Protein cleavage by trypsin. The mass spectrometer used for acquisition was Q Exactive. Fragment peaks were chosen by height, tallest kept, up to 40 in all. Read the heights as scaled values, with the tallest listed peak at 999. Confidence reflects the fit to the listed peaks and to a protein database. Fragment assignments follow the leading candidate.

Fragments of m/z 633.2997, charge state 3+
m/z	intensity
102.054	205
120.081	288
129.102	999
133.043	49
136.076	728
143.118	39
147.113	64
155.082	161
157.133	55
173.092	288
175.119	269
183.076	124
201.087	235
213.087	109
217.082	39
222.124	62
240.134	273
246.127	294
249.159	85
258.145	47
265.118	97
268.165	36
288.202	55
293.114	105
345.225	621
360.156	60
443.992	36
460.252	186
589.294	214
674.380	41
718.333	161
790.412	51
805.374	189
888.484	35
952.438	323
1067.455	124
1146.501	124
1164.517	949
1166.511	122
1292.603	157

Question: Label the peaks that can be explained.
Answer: 175.119 is y1 +R; 288.202 is y2 +I; 345.225 is y3 +G; 460.252 is y4 +D; 589.294 is y5 +E; 718.333 is y6 +E; 805.374 is y7 +S; 952.438 is y8 +F; 1067.455 is y9 +D; 1164.517 is y10 +P; 1292.603 is y11 +K; 201.087 is b2 +EA; 1146.501 is y10-18; 183.076 is b2-18; 102.054 is a1; 173.092 is a2; 213.087 is int. PD; 217.082 is int. SE; 240.134 is int. EK-18; 258.145 is int. EK; 265.118 is int. YE-28; 293.114 is int. YE; 360.156 is int. PDF; 120.081 is imm F; 136.076 is imm Y

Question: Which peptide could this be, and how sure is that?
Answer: EAIYEKPDFSEEDGIR
Confidence: 0.99

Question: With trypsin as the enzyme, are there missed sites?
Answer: None present.

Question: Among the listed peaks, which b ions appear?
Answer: b2.